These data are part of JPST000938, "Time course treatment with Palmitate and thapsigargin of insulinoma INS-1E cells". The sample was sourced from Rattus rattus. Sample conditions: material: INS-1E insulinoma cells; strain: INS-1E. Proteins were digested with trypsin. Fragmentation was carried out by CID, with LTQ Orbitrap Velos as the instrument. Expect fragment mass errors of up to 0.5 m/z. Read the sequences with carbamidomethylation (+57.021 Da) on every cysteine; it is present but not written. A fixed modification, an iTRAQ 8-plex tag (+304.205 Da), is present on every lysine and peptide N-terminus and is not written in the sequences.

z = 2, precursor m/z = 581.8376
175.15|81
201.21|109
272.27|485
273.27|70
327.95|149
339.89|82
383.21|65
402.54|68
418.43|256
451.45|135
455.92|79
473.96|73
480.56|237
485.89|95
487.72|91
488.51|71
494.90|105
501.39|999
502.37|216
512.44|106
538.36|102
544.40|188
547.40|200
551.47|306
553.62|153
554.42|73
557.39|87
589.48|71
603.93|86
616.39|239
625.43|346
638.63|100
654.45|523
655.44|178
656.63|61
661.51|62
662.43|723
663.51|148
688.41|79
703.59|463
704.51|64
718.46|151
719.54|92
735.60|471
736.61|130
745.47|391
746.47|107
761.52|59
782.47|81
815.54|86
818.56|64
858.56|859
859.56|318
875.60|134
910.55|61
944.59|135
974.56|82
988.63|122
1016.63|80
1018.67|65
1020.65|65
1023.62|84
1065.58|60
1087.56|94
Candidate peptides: {"LEDVNIR": "near certain"}
Modified residues: only the fixed ones | Elemental formula: C43[13C]7H87N14[15N]O16 | Matched intensity: 42% | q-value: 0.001 | Source protein: Tumor protein D52 (Tpd52, A0A8I6A6K8) | Order taken from the database: none
Explained peaks:
501.39,y4
858.56,b5-17
662.43,b3
745.47,y6
859.56,b5-17 iso1
418.43,b1
616.39,y5
502.37,y4 iso1
547.40,b2
663.51,b3 iso1
875.60,b5
988.63,b6
746.47,y6 iso1
175.15,y1
761.52,b4